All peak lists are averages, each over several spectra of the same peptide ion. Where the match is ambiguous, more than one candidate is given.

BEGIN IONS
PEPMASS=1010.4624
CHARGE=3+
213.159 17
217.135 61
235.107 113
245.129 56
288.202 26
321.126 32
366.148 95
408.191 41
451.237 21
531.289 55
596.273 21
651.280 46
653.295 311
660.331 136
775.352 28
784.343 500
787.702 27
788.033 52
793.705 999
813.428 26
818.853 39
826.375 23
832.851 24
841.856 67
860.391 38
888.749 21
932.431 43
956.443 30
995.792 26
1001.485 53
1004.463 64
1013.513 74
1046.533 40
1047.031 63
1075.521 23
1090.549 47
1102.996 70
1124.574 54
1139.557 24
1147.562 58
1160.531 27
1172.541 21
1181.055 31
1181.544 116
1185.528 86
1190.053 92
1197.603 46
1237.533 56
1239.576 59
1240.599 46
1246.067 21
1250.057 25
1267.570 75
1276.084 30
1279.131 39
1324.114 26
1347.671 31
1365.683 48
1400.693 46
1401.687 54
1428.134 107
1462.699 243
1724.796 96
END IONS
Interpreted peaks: y5 at 531.289, y6 +E at 660.331, y7 +D at 775.352, y10^2 +MRE at 596.273, y11^2 +N at 653.295, y13^2 +FD at 784.343, y14^2 +N[Deamidated] at 841.856, y21^2 at 1190.053, y23^2 +GD at 1276.084, y24^3 +I at 888.749, y25^3 +M at 932.431, b2 +YA at 235.107, b3 +M at 366.148, b6 +IGD at 651.280, b13 at 1347.671, b14 +N[Deamidated] at 1462.699, b16 +FD at 1724.796, b21^2 at 1185.528, b22^2 +E at 1250.057, b26^2 at 1428.134, y14-H2O^2 at 832.851, y21-H2O^2 at 1181.055, y21-NH3^2 at 1181.544, y23-NH3^2 at 1267.570, y24-NH3^2 at 1324.114, p-H2O^3 at 1004.463, internal MI-CO at 217.135, internal MI at 245.129
ID: YAMIGDPTGALTRN[Deamidated]FDNMREDEGLADR (prob. 99%)
Modifications: deamidation on N14; Elemental formula: C126H197N37O46S2; Calculated mass: 3028.3655 Da; From protein: Alkyl hydroperoxide reductase C (ahpC, P0AE08); Order taken from the database: Y1-A2, G5-D6, P7-R13, F15-D16, M18-E20, G23-D26

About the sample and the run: Organism(s): Escherichia coli. Method used for fragmentation: HCD.